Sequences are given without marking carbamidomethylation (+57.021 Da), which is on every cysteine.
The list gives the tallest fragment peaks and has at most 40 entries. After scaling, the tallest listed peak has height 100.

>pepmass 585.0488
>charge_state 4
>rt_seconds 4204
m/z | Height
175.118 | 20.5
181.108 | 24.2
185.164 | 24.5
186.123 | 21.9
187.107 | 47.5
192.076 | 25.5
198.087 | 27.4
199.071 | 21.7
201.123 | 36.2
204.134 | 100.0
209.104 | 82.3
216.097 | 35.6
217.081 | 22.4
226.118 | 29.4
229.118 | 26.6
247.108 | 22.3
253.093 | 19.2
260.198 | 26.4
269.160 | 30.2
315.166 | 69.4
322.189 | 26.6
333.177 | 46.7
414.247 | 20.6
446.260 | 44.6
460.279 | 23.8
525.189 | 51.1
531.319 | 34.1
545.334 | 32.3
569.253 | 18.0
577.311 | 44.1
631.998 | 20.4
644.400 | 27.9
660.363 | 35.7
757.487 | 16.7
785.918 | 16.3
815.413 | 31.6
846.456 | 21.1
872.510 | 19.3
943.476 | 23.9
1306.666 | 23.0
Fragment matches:
186.12,y2-H2O
187.11,y2-NH3
198.09,b3-H2O
204.13,y2
216.10,b3
315.17,b4
333.18,y3
446.26,y4
545.33,y5
632.00,y17 3+
644.40,y6
757.49,y7
785.92,y14-H2O 2+
872.51,y8
Candidate peptides:
#1 AGSVEPAHHHTFGHDLVVIEGK | 0.90
Modifications: none | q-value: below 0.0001 | Measured neutral mass: 2336.166 Da

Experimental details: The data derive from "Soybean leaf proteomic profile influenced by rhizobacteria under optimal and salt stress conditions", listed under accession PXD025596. The sample comes from Glycine max. Cleaved with trypsin. The spectra were recorded on Q Exactive HF.